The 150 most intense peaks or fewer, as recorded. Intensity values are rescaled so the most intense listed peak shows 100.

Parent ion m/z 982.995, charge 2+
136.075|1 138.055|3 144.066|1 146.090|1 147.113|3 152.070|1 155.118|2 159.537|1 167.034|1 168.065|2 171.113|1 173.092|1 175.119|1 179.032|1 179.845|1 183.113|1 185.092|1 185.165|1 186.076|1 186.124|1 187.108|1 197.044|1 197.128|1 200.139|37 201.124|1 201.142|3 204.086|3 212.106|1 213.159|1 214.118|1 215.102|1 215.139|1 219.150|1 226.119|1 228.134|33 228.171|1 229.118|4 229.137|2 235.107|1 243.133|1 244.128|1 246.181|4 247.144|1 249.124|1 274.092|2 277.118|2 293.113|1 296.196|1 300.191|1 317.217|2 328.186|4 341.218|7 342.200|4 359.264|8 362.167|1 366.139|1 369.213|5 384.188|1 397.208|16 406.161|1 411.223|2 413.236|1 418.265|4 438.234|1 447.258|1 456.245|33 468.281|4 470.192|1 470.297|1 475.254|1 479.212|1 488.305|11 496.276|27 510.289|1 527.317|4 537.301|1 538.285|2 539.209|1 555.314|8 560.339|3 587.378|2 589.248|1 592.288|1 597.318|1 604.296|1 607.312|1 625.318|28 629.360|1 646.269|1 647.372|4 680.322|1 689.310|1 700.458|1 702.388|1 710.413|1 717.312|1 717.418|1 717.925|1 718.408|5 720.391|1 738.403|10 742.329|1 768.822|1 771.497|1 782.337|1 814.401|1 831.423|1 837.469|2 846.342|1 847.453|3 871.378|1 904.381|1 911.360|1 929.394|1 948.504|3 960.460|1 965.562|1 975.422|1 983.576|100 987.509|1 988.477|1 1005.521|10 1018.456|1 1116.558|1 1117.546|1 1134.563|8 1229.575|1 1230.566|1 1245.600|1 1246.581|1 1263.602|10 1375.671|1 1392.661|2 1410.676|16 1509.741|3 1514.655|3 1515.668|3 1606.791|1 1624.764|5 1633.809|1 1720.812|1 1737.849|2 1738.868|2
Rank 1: (+57.02)-AVLDVFEEGTEASAATAVK, 70%; else something else, 30%
Peak identities:
y1	147.113
int AV	171.113
int AT	173.092
int VL-CO	185.165
int DV-CO	187.108
a2	200.139
int LD-CO	201.124
a2 isotope	201.142
int VL	213.159
int DV	215.102
int VF-CO	219.150
int AAT-H2O	226.119
b2	228.134
y2-H2O	228.171
int LD	229.118
b2 isotope	229.137
int AAT	244.128
y2	246.181
int VF	247.144
int FE-CO	249.124
int FE	277.118
y3-NH3	300.191
y3	317.217
int VLD	328.186
b3	341.218
int FEE	406.161
y4	418.265
b4-H2O	438.234
b4	456.245
int LDVF	475.254
a5	527.317
b5-H2O	537.301
b5	555.314
y6	560.339
y7-H2O	629.360
y7	647.372
b6	702.388
y8	718.408
b7	831.423
y9	847.453
y10	948.504
b8	960.460
y11-H2O	987.509
y11	1005.521
y12-H2O	1116.558
y12-NH3	1117.546
y12	1134.563
b11-H2O	1229.575
y13-H2O	1245.600
y13-NH3	1246.581
y13	1263.602
y14-H2O	1392.661
y14	1410.676
y15	1509.741
y16	1624.764
y17-NH3	1720.812
y17	1737.849

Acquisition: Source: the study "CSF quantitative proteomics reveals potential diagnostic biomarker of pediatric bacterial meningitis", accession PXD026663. Source species: Homo sapiens. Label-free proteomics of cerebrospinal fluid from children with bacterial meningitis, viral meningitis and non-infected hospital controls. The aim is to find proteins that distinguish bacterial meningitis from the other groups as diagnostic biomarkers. The sample: material: cerebrospinal fluid. The peptides result from digestion with trypsin. Instrument for these spectra: Q Exactive. The peak lists were processed by MaxQuant, which moves fragments of known charge to their 1+ m/z.